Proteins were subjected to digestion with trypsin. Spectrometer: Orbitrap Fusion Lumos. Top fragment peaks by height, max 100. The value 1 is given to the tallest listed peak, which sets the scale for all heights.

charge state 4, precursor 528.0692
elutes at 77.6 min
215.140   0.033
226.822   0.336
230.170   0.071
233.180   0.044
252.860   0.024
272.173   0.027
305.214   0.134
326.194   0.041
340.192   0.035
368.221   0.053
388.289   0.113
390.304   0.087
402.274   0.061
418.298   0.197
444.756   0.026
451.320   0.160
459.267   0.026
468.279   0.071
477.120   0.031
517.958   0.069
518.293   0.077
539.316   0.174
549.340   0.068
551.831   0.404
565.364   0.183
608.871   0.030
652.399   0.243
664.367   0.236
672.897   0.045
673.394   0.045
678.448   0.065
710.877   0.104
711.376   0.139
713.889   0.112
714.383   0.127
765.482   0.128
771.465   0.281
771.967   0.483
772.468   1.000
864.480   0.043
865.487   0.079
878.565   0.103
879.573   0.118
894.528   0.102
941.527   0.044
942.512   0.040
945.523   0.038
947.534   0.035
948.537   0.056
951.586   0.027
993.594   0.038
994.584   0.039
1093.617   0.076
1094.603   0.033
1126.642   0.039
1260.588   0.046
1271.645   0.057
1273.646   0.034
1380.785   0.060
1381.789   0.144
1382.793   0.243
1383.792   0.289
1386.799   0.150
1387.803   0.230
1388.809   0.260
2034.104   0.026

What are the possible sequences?
  (tmtpro)-YALLEIPSDK(tmtpro)VPR [0.99]

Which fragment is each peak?
y(2) (272.173), cleaved tag (305.214), y(7)^3+ (368.221), y(4)^2+ (402.274), b(1) (468.279), b(2) (539.316), y(7)^2+ (551.831), b(3) (652.399), y(9)^2+ (672.897), y(9)^2+ M+1 (673.394), b(4) (765.482), b(5) (894.528)